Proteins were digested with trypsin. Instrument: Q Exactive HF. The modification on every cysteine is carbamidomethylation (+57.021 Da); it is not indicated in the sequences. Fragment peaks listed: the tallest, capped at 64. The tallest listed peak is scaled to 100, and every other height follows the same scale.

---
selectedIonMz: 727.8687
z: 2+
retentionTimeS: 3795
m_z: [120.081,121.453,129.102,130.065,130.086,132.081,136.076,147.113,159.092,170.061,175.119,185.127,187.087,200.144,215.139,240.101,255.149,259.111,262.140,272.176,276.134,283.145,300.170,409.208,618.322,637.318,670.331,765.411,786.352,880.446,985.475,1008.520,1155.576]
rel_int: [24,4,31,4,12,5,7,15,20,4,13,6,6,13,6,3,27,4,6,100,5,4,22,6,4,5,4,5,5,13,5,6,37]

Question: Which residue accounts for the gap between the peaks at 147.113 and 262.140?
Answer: The interval measures 115.027 and matches aspartate (D), residue mass 115.027.

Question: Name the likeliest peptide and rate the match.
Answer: WIFQDKVEFDK
Estimated probability: 0.99
Could also be: nothing close

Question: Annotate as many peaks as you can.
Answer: 147.113 (y1) | 262.140 (y2) | 409.208 (y3) | 637.318 (y5) | 765.411 (y6) | 880.446 (y7) | 1155.576 (y9) | 300.170 (b2) | 129.102 (y1-H2O) | 130.086 (y1-NH3) | 272.176 (a2) | 276.134 (internal-FQ) | 120.081 (imm(F)) | 159.092 (imm(W))

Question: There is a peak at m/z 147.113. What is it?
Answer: m/z 147.113 corresponds to y1, i.e. the last residue (K), charge 1+.